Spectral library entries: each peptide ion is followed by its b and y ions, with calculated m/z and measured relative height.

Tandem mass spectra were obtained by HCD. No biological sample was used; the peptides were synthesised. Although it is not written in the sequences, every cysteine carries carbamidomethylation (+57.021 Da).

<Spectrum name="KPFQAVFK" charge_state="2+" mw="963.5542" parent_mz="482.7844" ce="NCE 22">
<moz>147.113 226.155 294.181 418.737 464.287 572.319 592.345 671.388 739.414 818.456 836.466</moz>
<rel>150 90 150 390 30 30 30 190 210 240 999</rel>
<ion>"y1" "b2" "y2" "y7++" "y4" "b5" "y5" "b6" "y6" "b7" "y7"</ion>
</Spectrum>

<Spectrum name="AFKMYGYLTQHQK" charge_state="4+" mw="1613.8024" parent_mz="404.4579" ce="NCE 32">
<moz>147.113 219.113 275.171 321.172 347.208 377.714 412.230 459.246 478.248 487.756 540.289 569.288 634.808 641.337 698.333 754.421 861.396 917.484 974.505 1137.569</moz>
<rel>359 123 157 213 67 247 662 34 213 123 202 180 67 999 79 382 34 67 247 101</rel>
<ion>"y1" "b2" "y2" "y5++" "b3" "y6++" "y3" "y7++" "b4" "y8++" "y4" "y9++" "y10++" "y5" "b6" "y6" "b7" "y7" "y8" "y9"</ion>
</Spectrum>

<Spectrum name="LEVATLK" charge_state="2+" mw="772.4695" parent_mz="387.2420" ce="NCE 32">
<moz>147.113 243.134 260.197 342.202 361.245 413.239 432.282 531.350 660.393</moz>
<rel>509 829 689 50 659 10 579 999 529</rel>
<ion>"y1" "b2" "y2" "b3" "y3" "b4" "y4" "y5" "y6"</ion>
</Spectrum>

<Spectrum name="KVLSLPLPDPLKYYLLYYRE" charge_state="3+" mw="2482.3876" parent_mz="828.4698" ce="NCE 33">
<moz>228.171 341.255 428.287 530.824 541.371 638.424 655.843 743.372 751.508 760.911 818.424 866.951 923.493 963.587 972.019 1028.561 1128.619 1173.724 1310.678 1520.815</moz>
<rel>180 160 150 140 509 80 140 60 300 759 60 999 120 330 629 100 100 160 340 100</rel>
<ion>"b2" "b3" "b4" "b10++" "b5" "b6" "y9++" "y5" "b7" "y11++" "y12++" "y13++" "y14++" "b9" "y15++" "y16++" "y18++" "b11" "y9" "y11"</ion>
</Spectrum>

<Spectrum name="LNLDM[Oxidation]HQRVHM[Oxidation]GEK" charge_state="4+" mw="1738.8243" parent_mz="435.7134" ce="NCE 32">
<moz>147.113 228.134 276.155 333.177 334.171 341.218 379.858 428.869 436.724 467.212 480.212 488.899 500.753 504.906 512.753 531.914 542.921 569.283 617.271 642.800 700.314 716.340 756.856 797.367 872.441 1000.499</moz>
<rel>734 877 102 408 20 20 102 347 163 265 245 265 571 673 41 184 163 754 163 449 999 122 122 41 61 41</rel>
<ion>"y1" "b2" "y2" "y3" "y8+++" "b3" "y9+++" "y10+++" "y7++" "y11+++" "y4" "b12+++" "y8++" "y12+++" "b8++" "b13+++" "y13+++" "y9++" "y5" "y10++" "y11++" "y6" "y12++" "b13++" "y7" "y8"</ion>
</Spectrum>